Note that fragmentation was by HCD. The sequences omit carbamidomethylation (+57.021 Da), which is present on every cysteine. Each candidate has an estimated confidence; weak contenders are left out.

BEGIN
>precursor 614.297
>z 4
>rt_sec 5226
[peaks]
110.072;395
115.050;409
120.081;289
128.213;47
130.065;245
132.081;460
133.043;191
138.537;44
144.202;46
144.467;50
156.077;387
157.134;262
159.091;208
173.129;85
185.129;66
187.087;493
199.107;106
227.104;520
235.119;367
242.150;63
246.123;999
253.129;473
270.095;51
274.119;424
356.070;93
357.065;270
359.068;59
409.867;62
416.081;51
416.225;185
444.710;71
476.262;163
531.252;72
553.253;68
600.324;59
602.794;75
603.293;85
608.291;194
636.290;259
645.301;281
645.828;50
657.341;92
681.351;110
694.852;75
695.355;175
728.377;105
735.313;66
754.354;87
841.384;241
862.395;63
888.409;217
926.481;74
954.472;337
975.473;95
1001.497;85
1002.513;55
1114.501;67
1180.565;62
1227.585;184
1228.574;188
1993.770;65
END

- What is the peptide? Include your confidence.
  1) SWSLLHTECLPEICAGPHLPH [confident]

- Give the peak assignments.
  156.08 y1; 253.13 y2; 600.32 y5; 657.34 y6; 728.38 y7; 888.41 y8; 444.71 y8++; 1001.50 y9; 409.87 y11+++; 274.12 b2; 954.47 b8; 1114.50 b9; 1227.59 b10; 235.12 y2-H2O; 246.12 a2; 110.07 H immonium; 133.04 C(cam) immonium; 159.09 W immonium

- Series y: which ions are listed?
  y1, y2, y5, y6, y7, y8, y9 and y11.

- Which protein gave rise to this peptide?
  Reelin (RELN, P78509), residues 600 to 620.

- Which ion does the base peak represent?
  mz=246.123; ion=a2; description=the first 2 residues (SW), charge 1+, minus CO

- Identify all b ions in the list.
  b2, b8, b9 and b10.